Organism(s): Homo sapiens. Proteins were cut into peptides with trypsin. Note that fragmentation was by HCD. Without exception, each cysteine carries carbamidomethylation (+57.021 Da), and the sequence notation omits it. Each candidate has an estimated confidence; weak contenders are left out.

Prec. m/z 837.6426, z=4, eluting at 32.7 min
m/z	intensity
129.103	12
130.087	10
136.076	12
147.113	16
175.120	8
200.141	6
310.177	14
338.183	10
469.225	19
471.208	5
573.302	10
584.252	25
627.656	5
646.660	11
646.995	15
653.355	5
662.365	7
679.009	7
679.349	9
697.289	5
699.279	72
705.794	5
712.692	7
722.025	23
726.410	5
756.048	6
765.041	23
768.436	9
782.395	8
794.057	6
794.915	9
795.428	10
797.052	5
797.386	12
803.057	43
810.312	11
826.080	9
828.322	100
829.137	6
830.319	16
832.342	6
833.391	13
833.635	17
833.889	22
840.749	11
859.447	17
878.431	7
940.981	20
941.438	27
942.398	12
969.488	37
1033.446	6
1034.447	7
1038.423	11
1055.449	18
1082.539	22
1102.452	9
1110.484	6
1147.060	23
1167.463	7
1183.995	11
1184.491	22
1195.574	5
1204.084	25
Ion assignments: 175.120 is y1, 338.183 is y2, 469.225 is y3, 584.252 is y4, 699.279 is y5, 828.322 is y6, 471.208 is y7 2+, 1055.449 is y8, 1184.491 is y9, 705.794 is y11 2+, 662.365 is b11 2+, 794.915 is b13 2+, 859.447 is b14 2+, 573.302 is b14 3+, 940.981 is b15 2+, 627.656 is b15 3+, 969.488 is b16 2+, 646.660 is b16 3+, 679.009 is b17 3+, 1082.539 is b18 2+, 722.025 is b18 3+, 1147.060 is b19 2+, 765.041 is b19 3+, 1204.084 is b20 2+, 803.057 is b20 3+, 840.749 is b21 3+, 810.312 is y6-H2O, 1038.423 is y8-NH3, 1167.463 is y9-NH3, 697.289 is y11-NH3 2+, 726.410 is b6-H2O, 653.355 is b11-H2O 2+, 1195.574 is b20-NH3 2+, 833.391 is parent-NH3 4+, 136.076 is imm(Y), 646.995 is b16 3+ M+1, 679.349 is b17 3+ M+1, 833.635 is parent-NH3 4+ M+1, 833.889 is parent-NH3 4+ M+2
Plausible peptides:
  SSVWKRETIVHQHEYGPEENLEDDMYR, probability 99%
Monoisotopic mass: 3346.5313 Da
Measured neutral mass: 3346.541 Da